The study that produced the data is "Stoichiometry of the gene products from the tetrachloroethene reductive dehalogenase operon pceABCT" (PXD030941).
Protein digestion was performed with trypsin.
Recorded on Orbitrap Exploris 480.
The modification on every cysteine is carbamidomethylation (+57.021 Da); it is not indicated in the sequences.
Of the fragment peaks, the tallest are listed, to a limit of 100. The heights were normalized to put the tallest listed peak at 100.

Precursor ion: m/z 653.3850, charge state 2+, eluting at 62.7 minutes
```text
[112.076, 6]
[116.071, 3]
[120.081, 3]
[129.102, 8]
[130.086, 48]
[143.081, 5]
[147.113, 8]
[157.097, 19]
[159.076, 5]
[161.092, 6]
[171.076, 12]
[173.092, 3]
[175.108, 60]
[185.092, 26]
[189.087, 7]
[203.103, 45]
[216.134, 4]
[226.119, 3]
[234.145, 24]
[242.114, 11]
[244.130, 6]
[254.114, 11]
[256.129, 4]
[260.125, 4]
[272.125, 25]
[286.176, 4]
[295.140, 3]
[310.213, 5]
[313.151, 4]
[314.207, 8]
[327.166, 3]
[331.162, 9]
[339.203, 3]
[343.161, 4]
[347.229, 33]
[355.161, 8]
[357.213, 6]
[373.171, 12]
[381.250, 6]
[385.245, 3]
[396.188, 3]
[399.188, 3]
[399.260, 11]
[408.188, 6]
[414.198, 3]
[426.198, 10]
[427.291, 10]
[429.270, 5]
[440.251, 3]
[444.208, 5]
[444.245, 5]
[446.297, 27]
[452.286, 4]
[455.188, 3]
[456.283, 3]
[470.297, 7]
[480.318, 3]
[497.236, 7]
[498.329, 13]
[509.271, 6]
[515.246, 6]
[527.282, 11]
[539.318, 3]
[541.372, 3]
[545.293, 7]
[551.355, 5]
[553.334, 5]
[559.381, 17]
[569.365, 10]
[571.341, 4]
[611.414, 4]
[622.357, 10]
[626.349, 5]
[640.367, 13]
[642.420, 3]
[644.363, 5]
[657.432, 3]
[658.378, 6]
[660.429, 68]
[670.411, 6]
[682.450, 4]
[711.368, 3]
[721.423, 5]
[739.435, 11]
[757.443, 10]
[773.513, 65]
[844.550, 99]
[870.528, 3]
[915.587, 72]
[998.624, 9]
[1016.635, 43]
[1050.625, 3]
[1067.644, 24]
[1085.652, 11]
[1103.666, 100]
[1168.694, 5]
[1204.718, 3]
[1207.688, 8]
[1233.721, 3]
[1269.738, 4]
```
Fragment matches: y1 (147.113), y2 (234.145), y3 (347.229), y4 (446.297), y5 (559.381), y6 (660.429), y7 (773.513), y8 (844.550), y9 (915.587), y10 (1016.635), y11 (1103.666), y12 (1204.718), b2 (203.103), y1-H2O (129.102), y1-NH3 (130.086), y2-H2O (216.134), y4-NH3 (429.270), y5-H2O (541.372), y6-H2O (642.420), y10-H2O (998.624), y11-H2O (1085.652), b2-H2O (185.092), b3-H2O (272.125), b4-H2O (373.171), b5-H2O (444.208), b6-H2O (515.246), a2 (175.108), int(AA) (143.081), int(TS-CO) (161.092), int(TS-H2O) (171.076), int(TA) (173.092), int(TS) (189.087), int(TAA-H2O) (226.119), int(STA-H2O) (242.114), int(TAA) (244.130), int(STA) (260.125), int(AIT) (286.176), int(TLV) (314.207), int(STAA) (331.162), int(TAAI) (357.213), int(AITL) (399.260), int(ITLV) (427.291)
Possible identities:
  TTSTAAITLVLSK	near certain
Modified residues: none | Elemental formula: C57H104N14O20 | Theoretical neutral mass: 1304.7551 Da | Share of listed intensity explained: 73% | Observed mass: 1304.755 Da